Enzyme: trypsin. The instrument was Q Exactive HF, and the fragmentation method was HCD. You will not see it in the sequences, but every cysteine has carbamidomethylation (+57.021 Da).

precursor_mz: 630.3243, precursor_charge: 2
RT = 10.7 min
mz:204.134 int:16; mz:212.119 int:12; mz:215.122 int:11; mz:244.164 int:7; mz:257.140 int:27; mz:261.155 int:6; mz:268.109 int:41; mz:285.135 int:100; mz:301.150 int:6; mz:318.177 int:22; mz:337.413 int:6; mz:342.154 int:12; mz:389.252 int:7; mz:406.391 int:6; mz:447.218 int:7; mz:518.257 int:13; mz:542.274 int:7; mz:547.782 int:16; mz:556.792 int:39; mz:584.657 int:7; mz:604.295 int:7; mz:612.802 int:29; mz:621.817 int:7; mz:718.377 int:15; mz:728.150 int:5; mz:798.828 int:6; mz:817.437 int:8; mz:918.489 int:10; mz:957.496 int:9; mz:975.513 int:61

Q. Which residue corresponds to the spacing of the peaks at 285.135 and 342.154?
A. The residue matching the gap of 57.019 is glycine (G), residue mass 57.021.

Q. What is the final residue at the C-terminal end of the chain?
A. K (lysine).

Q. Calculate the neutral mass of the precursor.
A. 1258.634 Da = 2 × (m/z − 1.00728).

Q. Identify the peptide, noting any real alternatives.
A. FHGTVK[Lactyl]AENGK (0.90)

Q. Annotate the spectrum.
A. 204.134 y2 | 257.140 a2 | 285.135 b2 | 301.150 y3-17 | 318.177 y3 | 342.154 b3 | 447.218 y4 | 518.257 y5 | 542.274 b5 | 547.782 y10-18^2 | 556.792 y10^2 | 621.817 precursor-17^2 | 718.377 y6 | 817.437 y7 | 918.489 y8 | 957.496 y9-18 | 975.513 y9

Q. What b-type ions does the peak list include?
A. b2, b3 and b5.

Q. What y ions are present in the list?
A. y2, y3, y4, y5, y6, y7, y8, y9 and y10.

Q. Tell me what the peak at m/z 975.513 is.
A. Identity of m/z 975.513: y9 - the last 9 residues (GTVKAENGK), charge 1+.

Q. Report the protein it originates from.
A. Glyceraldehyde-3-phosphate dehydrogenase (GAPDH, P04406), residues 56 to 66.